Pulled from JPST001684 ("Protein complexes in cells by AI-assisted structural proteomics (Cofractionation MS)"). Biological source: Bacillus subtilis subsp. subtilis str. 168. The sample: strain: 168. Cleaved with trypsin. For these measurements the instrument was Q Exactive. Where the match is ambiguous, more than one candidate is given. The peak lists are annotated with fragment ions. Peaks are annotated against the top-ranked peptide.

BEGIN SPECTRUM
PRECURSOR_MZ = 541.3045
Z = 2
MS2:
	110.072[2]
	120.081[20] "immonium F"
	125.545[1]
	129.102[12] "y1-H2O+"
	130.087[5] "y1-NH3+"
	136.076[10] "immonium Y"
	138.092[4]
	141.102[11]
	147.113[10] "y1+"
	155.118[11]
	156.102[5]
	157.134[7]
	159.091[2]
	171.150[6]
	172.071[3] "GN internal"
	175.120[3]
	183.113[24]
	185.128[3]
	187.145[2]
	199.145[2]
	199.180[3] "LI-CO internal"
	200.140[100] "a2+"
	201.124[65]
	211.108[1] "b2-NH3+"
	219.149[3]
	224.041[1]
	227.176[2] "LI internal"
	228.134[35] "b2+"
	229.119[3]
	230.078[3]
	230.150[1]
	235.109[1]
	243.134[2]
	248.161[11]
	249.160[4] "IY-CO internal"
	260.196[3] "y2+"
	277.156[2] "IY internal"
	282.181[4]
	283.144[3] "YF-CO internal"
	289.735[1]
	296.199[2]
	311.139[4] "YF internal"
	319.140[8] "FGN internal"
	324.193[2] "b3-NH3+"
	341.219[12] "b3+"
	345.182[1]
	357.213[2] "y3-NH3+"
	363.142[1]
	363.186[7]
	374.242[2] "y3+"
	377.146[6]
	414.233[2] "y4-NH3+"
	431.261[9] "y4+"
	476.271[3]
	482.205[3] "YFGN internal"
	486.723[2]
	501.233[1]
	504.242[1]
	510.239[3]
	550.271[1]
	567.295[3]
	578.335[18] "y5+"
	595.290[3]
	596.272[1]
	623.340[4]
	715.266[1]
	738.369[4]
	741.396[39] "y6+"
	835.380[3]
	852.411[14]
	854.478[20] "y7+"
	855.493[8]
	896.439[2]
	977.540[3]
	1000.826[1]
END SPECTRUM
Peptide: NLIYFGNLK
Estimated probability: 0.99
PTMs: none | Calculated mass: 1080.5968 Da | Precursor error: -2.2 ppm | Intensity explained: 57% | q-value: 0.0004 | Taxon: Bacillus subtilis | Order not fixed by the main ion series: N1-L2